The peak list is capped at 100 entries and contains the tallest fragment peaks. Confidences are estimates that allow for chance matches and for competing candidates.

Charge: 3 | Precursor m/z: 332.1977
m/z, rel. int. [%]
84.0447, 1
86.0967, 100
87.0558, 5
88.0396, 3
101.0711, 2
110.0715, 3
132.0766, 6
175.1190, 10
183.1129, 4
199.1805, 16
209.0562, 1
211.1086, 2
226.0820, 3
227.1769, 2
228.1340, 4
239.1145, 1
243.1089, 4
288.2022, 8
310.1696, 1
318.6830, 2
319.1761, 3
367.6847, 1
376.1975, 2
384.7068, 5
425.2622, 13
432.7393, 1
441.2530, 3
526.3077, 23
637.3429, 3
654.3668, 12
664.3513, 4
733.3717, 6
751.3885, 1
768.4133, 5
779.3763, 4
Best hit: LLNQTHLR
Match probability: 0.99
Elemental formula: C43H75N15O12 | Precursor mass error: -0.7 ppm | Explained intensity: 86% | Protein's organism: Sordaria macrospora | Specificity: one end was not made by the enzyme
Marked peaks:
y1: 175.1190
y2: 288.2022
y3: 425.2622
y4: 526.3077
y5: 654.3668
y6: 768.4133
y6(2+): 384.7068
y7(2+): 441.2530
b2: 227.1769
y5-17: 637.3429
y5-18(2+): 318.6830
y5-17(2+): 319.1761
y6-17: 751.3885
y6-17(2+): 376.1975
y7-17(2+): 432.7393
a2: 199.1805
LN internal: 228.1340
TH internal: 239.1145
NQ internal: 243.1089
immonium Q-17: 84.0447
immonium L/I: 86.0967
immonium N: 87.0558
immonium Q: 101.0711
immonium H: 110.0715

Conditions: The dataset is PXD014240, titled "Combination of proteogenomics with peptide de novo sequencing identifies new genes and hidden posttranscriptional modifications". Organism(s): Sordaria macrospora. Sample details: strain: R19027 (wild type); genotype: wild type; genome: PRJNA391581; material: mycelium; time: 7 days; medium: BMM liquid medium; method: trypsin digestion, pH 8. The peptides result from digestion with trypsin.